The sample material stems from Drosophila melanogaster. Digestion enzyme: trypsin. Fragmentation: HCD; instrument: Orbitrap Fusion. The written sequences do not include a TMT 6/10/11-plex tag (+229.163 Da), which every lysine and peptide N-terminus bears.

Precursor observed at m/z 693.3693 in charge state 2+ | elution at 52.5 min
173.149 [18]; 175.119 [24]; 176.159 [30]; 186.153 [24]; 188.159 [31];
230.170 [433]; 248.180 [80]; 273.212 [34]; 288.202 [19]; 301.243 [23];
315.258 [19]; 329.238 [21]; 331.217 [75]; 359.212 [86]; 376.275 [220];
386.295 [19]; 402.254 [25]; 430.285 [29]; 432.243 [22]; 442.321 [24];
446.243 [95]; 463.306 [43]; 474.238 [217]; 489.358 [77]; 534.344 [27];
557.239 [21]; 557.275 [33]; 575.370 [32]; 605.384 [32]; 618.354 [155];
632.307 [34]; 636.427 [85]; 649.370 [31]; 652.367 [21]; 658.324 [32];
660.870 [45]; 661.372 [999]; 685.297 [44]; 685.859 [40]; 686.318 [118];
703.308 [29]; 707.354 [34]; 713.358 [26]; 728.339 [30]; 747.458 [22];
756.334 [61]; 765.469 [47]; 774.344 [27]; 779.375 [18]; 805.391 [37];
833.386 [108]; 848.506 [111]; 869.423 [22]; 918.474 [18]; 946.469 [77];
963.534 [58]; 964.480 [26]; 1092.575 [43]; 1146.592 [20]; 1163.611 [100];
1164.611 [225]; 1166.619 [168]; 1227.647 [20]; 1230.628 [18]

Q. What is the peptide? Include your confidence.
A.
#1 EDM(ox)EFLK (confidence 99%)

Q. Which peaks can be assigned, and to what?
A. [(376.28, "y1"), (489.36, "y2"), (636.43, "y3"), (765.47, "y4"), (359.21, "b1"), (474.24, "b2"), (747.46, "y4-H2O"), (848.51, "y5-CH4SO"), (963.53, "y6-CH4SO"), (557.28, "b3-CH4SO"), (686.32, "b4-CH4SO"), (833.39, "b5-CH4SO"), (946.47, "b6-CH4SO"), (331.22, "a1"), (446.24, "a2"), (661.37, "p-CH4SO²⁺"), (230.17, "cleaved tag")]

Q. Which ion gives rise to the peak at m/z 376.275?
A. The ion y1 gives the peak at m/z 376.275; it corresponds to the last residue (K), charge 1+.

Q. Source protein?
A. Uncharacterized protein, isoform A (Dmel\CG7646, Q9VW66), residues 13 to 19.

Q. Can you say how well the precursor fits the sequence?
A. The error is -5.3 ppm relative to the theoretical m/z of 693.3730.